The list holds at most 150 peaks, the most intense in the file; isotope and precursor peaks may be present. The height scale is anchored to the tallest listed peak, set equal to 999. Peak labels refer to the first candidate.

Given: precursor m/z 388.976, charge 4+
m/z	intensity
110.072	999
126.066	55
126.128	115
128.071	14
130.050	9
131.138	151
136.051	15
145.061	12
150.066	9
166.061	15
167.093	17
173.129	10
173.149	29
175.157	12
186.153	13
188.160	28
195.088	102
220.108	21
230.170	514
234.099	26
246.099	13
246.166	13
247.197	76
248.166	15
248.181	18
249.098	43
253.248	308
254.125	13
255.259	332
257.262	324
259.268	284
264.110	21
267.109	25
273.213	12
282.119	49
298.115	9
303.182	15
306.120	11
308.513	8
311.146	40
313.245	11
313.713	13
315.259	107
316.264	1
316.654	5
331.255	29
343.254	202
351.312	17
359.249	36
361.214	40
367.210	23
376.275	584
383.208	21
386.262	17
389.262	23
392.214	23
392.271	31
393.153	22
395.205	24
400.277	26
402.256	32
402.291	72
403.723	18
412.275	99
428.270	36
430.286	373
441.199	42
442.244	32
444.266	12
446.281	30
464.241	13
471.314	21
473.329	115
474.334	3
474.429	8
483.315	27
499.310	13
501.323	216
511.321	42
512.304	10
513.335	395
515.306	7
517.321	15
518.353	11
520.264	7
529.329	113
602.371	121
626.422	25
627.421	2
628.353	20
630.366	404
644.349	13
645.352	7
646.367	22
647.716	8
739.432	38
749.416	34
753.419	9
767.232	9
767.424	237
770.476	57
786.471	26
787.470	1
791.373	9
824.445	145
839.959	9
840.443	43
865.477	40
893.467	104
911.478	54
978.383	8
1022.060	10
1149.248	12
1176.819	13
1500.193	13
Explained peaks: 376.28 [y1 +K[+229.1629]]; 529.33 [y2 +H[+15.9949]]; 786.47 [y5 +GSL]; 308.51 [y6^3+ +H]; 343.25 [b1 +[+229.1629]-L]; 430.29 [b2 +S]; 501.32 [b3 +A]; 630.37 [b4 +E]; 767.42 [b5 +H]; 824.45 [b6 +G]; 911.48 [b7 +S]; 359.25 [y1-NH3]; 511.32 [y2-H2O]; 512.30 [y2-NH3]; 412.28 [b2-H2O]; 483.32 [b3-H2O]; 749.42 [b5-H2O]; 403.72 [b6-H2O^2+]; 893.47 [b7-H2O]; 315.26 [a1]; 402.29 [a2]; 473.33 [a3]; 602.37 [a4]; 739.43 [a5]; 145.06 [int(GS)]; 167.09 [int(HG-CO)]; 195.09 [int(HG)]; 249.10 [int(EH-H2O)]; 264.11 [int(HGS-H2O)]; 267.11 [int(EH)]; 282.12 [int(HGS)]; 395.21 [int(HGSL)]; 110.07 [immonium H]; 230.17 [tag ion]; 126.13 [reporter ion]; 131.14 [reporter ion]; 316.26 [a1 isotope]; 474.33 [a3 isotope]; 787.47 [y5 isotope]
Top hit: [+229.1629]-LSAEHGSLH[+15.9949]K[+229.1629]
Match confidence: tentative
Alternatives: [+229.1629]-LSAEH[+15.9949]GSLHK[+229.1629] (speculative)
The site of the modification is ambiguous.
Precursor neutral mass: 1551.875 Da

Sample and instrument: This sample is of Lathyrus oleraceus subsp. oleraceus origin. Experimental condition: material: seed protein isolate. Proteins were proteolysed with trypsin. Instrument used: Q Exactive.